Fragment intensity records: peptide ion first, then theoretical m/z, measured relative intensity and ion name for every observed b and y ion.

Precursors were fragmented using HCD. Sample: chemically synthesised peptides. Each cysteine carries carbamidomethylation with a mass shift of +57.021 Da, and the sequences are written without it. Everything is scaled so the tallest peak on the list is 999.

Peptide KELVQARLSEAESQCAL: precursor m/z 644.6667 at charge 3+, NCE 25
132.102   402 = y1; 203.139   402 = y2; 363.170   268 = y3; 513.309   49 = b9^2; 577.830   110 = b10^2; 613.349   256 = b11^2; 677.870   914 = b12^2; 721.386   536 = b13^2
785.415   999 = b14^2; 865.431   975 = b15^2; 900.949   695 = b16^2

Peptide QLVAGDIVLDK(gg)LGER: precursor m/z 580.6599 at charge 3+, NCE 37
175.119   200 = y1; 181.095   10 = y3^2; 242.150   120 = b2; 304.162   50 = y2; 341.218   80 = b3; 358.706   20 = y5^2; 361.183   400 = y3; 416.220   30 = y6^2
472.762   60 = y7^2; 474.267   390 = y4; 522.296   20 = y8^2; 578.838   10 = y9^2; 584.304   80 = b6; 697.388   30 = b7; 700.381   20 = y12^2; 716.405   470 = y5
831.432   759 = y6; 944.516   999 = y7; 1043.584   420 = y8; 1156.668   60 = y9; 1271.695   20 = y10; 1328.717   40 = y11; 1399.754   30 = y12

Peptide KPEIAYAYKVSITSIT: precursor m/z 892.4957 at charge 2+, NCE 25
120.066   12 = y1; 226.155   73 = b2; 233.150   24 = y2; 355.198   12 = b3; 421.229   37 = y4; 468.282   85 = b4; 534.313   24 = y5; 539.319   61 = b5
582.327   37 = b10^2; 625.843   24 = b11^2; 682.385   49 = b12^2; 702.382   85 = b6; 732.909   97 = b13^2; 773.419   73 = b7; 776.424   122 = b14^2; 828.448   24 = y15^2
832.967   999 = b15^2; 848.509   24 = y8; 936.483   97 = b8; 1011.572   12 = y9; 1064.578   37 = b9; 1082.609   37 = y10; 1163.646   61 = b10; 1245.672   37 = y11
1250.678   24 = b11; 1316.710   12 = y12; 1363.762   24 = b12

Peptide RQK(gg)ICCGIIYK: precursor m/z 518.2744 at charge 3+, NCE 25
147.113   250 = y1; 264.156   220 = b3^2; 285.167   130 = b2; 310.176   350 = y2; 320.698   280 = b4^2; 377.202   60 = y6^2; 400.713   280 = b5^2; 423.260   220 = y3
457.217   290 = y7^2; 509.239   70 = b7^2; 513.759   30 = y8^2; 527.305   300 = b3; 536.344   50 = y4; 565.781   260 = b8^2; 593.366   370 = y5; 622.324   140 = b9^2
634.828   40 = y9^2; 640.389   330 = b4; 703.855   60 = b10^2; 753.396   709 = y6; 800.420   60 = b5; 913.427   999 = y7; 1026.511   80 = y8

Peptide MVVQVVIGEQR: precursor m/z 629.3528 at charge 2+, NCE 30
175.119   170 = y1; 231.116   689 = b2; 303.178   150 = y2; 330.185   210 = b3; 432.220   70 = y3; 458.243   220 = b4; 489.242   430 = y4; 557.312   150 = b5
602.326   460 = y5; 656.380   30 = b6; 701.394   999 = y6; 800.462   759 = y7; 928.521   619 = y8; 1027.589   450 = y9; 1083.587   30 = b10; 1126.658   40 = y10

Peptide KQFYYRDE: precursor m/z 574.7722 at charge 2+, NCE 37
257.161   60 = b2; 419.188   60 = y3; 582.252   140 = y4; 745.315   350 = y5; 892.384   999 = y6; 1020.442   659 = y7

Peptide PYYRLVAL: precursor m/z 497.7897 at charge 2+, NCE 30
132.102   310 = y1; 203.139   350 = y2; 261.123   200 = b2; 290.648   90 = b4^2; 347.190   340 = b5^2; 396.724   460 = b6^2; 432.242   350 = b7^2; 571.393   100 = y5
580.288   90 = b4; 693.372   230 = b5; 734.456   999 = y6; 792.440   440 = b6; 863.477   350 = b7; 897.519   959 = y7

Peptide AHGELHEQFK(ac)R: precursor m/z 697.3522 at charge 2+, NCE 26
175.119   120 = y1; 209.103   549 = b2; 266.125   100 = b3; 395.167   290 = b4; 443.730   110 = y6^2; 508.251   300 = b5; 593.304   809 = y9^2; 620.352   120 = y4
661.834   460 = y10^2; 749.394   170 = y5; 886.453   629 = y6; 902.411   100 = b8; 999.537   440 = y7; 1128.580   240 = y8; 1185.601   999 = y9; 1219.585   110 = b10

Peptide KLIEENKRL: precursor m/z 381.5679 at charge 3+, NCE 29
208.653   20 = y3^2; 242.186   61 = b2; 265.674   252 = y4^2; 288.203   161 = y2; 330.195   40 = y5^2; 355.270   61 = b3; 394.717   293 = y6^2; 416.298   232 = y3
451.259   777 = y7^2; 484.313   50 = b4; 507.801   847 = y8^2; 530.341   262 = y4; 613.356   40 = b5; 659.383   343 = y5; 788.426   999 = y6; 901.510   121 = y7

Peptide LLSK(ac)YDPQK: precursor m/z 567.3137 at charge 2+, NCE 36
147.113   60 = y1; 227.175   140 = b2; 244.129   30 = y4^2; 275.171   50 = y2; 314.207   10 = b3; 372.224   999 = y3; 410.714   20 = y6^2; 454.230   20 = y7^2
487.251   130 = y4; 650.314   220 = y5; 762.403   10 = b6; 820.420   80 = y6; 907.452   480 = y7; 1020.536   70 = y8